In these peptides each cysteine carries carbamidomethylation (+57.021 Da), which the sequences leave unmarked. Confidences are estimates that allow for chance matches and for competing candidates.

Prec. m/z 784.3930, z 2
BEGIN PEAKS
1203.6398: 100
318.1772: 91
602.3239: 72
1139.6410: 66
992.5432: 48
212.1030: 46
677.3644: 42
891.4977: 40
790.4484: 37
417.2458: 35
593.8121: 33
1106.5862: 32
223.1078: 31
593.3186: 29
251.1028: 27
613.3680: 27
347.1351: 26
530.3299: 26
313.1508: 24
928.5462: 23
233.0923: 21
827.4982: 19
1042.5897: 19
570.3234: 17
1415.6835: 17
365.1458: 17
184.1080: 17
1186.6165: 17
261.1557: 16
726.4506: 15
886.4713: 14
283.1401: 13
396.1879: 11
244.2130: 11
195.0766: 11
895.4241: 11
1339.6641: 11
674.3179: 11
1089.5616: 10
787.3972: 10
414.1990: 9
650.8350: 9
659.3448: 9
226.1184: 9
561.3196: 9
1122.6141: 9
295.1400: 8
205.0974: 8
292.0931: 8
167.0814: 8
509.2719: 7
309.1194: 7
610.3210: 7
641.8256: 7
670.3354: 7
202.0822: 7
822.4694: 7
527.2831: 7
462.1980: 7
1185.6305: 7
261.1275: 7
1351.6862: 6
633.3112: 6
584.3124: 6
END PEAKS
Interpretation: YSNPNTTIM[Oxidation]LVGNK (99%)
Modifications: oxidation on M9 | Matched intensity: 83% | Backbone bonds with an ion: 11 of 13 | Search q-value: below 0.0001 | Order not shown by the fragments: Y1-S2, N13-K14
Assignments: 1203.6398 (y11), 318.1772 (y3), 602.3239 (y11^2), 1139.6410 (y11-CH4SO), 992.5432 (y9), 212.1030 (int. NP), 677.3644 (y6), 891.4977 (y8), 790.4484 (y7), 417.2458 (y4), 593.8121 (y11-NH3^2), 1106.5862 (y10), 223.1078 (a2), 593.3186 (y11-H2O^2), 251.1028 (b2), 613.3680 (y6-CH4SO), 347.1351 (b3-H2O), 530.3299 (y5), 313.1508 (int. PNT), 928.5462 (y9-CH4SO), 233.0923 (b2-H2O), 827.4982 (y8-CH4SO), 1042.5897 (y10-CH4SO), 570.3234 (y11-CH4SO^2), 365.1458 (b3), 184.1080 (int. NP-CO), 1186.6165 (y11-NH3), 261.1557 (y2), 726.4506 (y7-CH4SO), 674.3179 (int. PNTTIM[Oxidation]), 1089.5616 (y10-NH3), 414.1990 (int. PNTT), 650.8350 (y12-NH3^2), 659.3448 (y12^2), 295.1400 (int. PNT-H2O), 202.0822 (int. SN), 527.2831 (int. PNTTI), 462.1980 (b4), 1185.6305 (y11-H2O), 261.1275 (int. IM[Oxidation])

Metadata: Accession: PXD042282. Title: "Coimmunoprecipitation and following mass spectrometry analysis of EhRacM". The analysed material came from Entamoeba histolytica HM-1:IMSS. Conditions of this sample: strain: HM-1:IMSS; material: trophozoites; genotype: HA-EhRacM overexpression; treatment: DSP crosslinking; medium: BIS medium; extract: anti-HA co-immunoprecipitation eluate. The protein sample was treated with trypsin for digestion. Recorded on Orbitrap Fusion Lumos.